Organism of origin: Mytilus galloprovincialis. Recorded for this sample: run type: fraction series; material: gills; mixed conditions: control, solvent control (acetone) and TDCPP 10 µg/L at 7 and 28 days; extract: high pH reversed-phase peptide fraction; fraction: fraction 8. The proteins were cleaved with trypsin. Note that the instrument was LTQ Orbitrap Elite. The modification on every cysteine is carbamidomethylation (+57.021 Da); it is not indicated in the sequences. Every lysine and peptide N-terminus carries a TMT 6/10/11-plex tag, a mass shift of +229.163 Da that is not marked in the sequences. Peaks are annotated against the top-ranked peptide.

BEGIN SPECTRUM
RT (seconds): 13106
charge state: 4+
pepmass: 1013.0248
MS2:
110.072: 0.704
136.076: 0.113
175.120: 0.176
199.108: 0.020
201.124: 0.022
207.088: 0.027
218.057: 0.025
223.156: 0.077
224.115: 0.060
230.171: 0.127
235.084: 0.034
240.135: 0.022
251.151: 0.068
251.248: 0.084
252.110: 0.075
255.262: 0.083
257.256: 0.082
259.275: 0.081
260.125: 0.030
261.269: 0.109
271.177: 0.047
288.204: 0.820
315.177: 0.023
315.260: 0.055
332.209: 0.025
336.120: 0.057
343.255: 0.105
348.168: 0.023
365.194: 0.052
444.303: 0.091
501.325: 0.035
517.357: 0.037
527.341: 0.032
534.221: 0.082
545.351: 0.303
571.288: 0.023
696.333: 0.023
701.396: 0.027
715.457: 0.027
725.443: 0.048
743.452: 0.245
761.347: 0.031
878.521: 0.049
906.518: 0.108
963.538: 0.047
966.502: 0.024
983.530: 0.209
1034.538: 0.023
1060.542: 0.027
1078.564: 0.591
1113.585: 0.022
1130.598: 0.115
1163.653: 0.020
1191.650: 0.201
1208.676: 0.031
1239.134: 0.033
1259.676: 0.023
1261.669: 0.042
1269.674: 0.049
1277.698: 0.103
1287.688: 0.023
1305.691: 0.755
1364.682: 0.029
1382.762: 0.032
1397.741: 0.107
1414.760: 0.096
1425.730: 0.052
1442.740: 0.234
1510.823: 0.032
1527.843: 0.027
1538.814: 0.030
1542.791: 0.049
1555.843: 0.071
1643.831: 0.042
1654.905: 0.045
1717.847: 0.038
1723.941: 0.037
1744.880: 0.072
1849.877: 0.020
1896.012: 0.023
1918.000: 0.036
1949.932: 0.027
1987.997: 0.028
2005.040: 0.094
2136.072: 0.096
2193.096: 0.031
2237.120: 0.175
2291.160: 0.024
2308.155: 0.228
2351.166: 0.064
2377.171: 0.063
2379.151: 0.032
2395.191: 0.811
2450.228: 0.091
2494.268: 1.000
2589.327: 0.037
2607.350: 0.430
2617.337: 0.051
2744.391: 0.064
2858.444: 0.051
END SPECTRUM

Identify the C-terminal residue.
Arginine [R].

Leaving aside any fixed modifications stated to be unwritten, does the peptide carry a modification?
No modifications to list.

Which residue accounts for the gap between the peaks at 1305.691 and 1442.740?
A residue mass of 137.059, that of histidine (H), matches the observed gap of 137.049.

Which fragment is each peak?
110.072,Imm-H
136.076,Imm-Y
175.120,y1
199.108,internal TP
201.124,internal VT
223.156,internal HL-CO
224.115,internal NH-CO
230.171,tag ion
251.151,internal HL
252.110,internal NH
260.125,internal SAT
271.177,y2-NH3
288.204,y2
315.260,a1
336.120,internal YGD
343.255,b1
365.194,internal LNH
444.303,b2
517.357,a3
527.341,b3-H2O
534.221,internal PTYGD
545.351,b3
571.288,y5-NH3
701.396,y6
715.457,a5
725.443,b5-H2O
743.452,b5
878.521,a6
906.518,b6
963.538,b7
966.502,y9-NH3
983.530,y9
1078.564,b8
1130.598,y10
1163.653,a9
1191.650,b9
1269.674,y11-NH3
1277.698,a10
1287.688,b10-H2O
1305.691,b10
1382.762,y12-NH3
1414.760,a11
1425.730,b11-NH3
1442.740,b11
1527.843,a12
1538.814,b12-NH3
1542.791,y13-NH3
1555.843,b12
1643.831,y14-NH3
1654.905,b13
1723.941,b14-H2O
1744.880,y15-NH3
1896.012,b16-H2O
1918.000,y17
1987.997,y18-NH3
2005.040,y18
2136.072,y19
2237.120,y20
2308.155,y21
2377.171,y22-H2O
2395.191,y22
2494.268,y23
2589.327,y24-H2O
2607.350,y24
2744.391,y25
2858.444,y26

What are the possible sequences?
LTTPTYGDLNHLVSATMSGVTTCLRFPGQLNADLR - very strong, 99%

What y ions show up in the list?
y1, y2, y6, y9, y10, y17, y18, y19, y20, y21, y22, y23, y24, y25 and y26.

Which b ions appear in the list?
b1, b2, b3, b5, b6, b7, b8, b9, b10, b11, b12 and b13.

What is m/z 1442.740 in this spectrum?
It is b11 at m/z 1442.740: the first 11 residues (LTTPTYGDLNH), charge 1+.

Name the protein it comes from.
Tubulin beta chain (MGAL_10B036649, A0A8B6EGF3), residues 236 to 270; number of other genes with the same peptide: 7.